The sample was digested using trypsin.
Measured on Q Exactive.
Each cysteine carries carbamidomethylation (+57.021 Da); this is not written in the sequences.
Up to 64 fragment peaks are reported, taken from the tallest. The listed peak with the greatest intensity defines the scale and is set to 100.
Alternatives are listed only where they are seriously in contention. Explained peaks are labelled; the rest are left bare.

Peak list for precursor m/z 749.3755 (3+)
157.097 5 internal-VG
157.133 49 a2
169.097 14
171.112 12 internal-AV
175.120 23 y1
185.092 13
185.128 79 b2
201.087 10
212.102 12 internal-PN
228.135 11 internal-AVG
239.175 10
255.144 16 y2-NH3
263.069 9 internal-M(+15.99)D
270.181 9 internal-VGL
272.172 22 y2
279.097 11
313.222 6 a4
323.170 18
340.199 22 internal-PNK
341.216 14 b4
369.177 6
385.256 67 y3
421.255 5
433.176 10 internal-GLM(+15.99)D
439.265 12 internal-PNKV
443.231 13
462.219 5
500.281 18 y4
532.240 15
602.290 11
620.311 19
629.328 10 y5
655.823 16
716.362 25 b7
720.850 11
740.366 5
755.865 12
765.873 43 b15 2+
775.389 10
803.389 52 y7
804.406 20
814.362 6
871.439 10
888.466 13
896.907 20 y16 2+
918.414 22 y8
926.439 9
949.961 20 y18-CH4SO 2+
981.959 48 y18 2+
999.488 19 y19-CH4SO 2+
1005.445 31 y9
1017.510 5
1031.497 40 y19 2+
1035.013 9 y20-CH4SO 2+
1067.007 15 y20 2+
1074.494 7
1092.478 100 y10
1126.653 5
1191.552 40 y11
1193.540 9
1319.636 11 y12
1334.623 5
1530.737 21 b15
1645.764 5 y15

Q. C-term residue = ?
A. R, that is, arginine.

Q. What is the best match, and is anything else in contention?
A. IAVGLM(+15.99)DPNKVSSDSSEDLPR (good)

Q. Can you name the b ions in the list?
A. b2, b4, b7 and b15.

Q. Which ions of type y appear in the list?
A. y1, y2, y3, y4, y5, y7, y8, y9, y10, y11, y12, y15, y16, y18, y19 and y20.

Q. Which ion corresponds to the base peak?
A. m/z 1092.478 corresponds to y10, i.e. the last 10 residues (SSDSSEDLPR), charge 1+.

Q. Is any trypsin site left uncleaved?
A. The count is 1, after K10.